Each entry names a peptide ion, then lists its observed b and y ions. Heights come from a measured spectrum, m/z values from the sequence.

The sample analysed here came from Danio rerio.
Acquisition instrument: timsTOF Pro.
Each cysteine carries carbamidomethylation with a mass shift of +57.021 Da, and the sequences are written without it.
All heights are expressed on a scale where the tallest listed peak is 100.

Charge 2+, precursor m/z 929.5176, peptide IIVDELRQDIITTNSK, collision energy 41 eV
(326.244 m/z, 90) [b3]
(449.235 m/z, 100) [y4]
(550.283 m/z, 13) [y5]
(570.313 m/z, 28) [b5]
(663.367 m/z, 55) [y6]
(776.451 m/z, 43) [y7]
(839.499 m/z, 34) [b7]
(1019.537 m/z, 16) [y9]
(1082.584 m/z, 34) [b9]
(1195.668 m/z, 63) [b10]

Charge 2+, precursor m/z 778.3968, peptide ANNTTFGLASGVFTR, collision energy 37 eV
(276.167 m/z, 53) [y2]
(300.130 m/z, 23) [b3]
(401.178 m/z, 12) [b4]
(423.235 m/z, 74) [y3]
(502.226 m/z, 13) [b5]
(522.303 m/z, 74) [y4]
(579.325 m/z, 69) [y5]
(649.294 m/z, 28) [b6]
(666.357 m/z, 62) [y6]
(706.315 m/z, 10) [b7]
(737.394 m/z, 100) [y7]
(819.400 m/z, 46) [b8]
(850.478 m/z, 23) [y8]
(907.500 m/z, 57) [y9]
(1054.568 m/z, 48) [y10]
(1155.616 m/z, 27) [y11]
(1256.663 m/z, 11) [y12]

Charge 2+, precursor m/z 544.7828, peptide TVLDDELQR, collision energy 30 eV
(416.262 m/z, 14) [y3]
(429.234 m/z, 57) [b4]
(544.261 m/z, 7) [b5]
(545.304 m/z, 29) [y4]
(660.331 m/z, 39) [y5]
(775.358 m/z, 100) [y6]
(786.388 m/z, 28) [b7]
(888.442 m/z, 99) [y7]
(914.447 m/z, 7) [b8]

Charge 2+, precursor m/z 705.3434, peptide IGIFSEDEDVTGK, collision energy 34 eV
(284.197 m/z, 100) [b3]
(305.182 m/z, 35) [y3]
(404.250 m/z, 61) [y4]
(431.265 m/z, 24) [b4]
(518.297 m/z, 5) [b5]
(519.277 m/z, 31) [y5]
(647.340 m/z, 14) [b6]
(648.320 m/z, 17) [y6]
(762.367 m/z, 13) [b7]
(763.347 m/z, 16) [y7]
(892.389 m/z, 35) [y8]
(979.421 m/z, 18) [y9]
(1006.436 m/z, 5) [b9]
(1126.490 m/z, 12) [y10]
(1239.574 m/z, 11) [y11]
(1296.595 m/z, 10) [y12]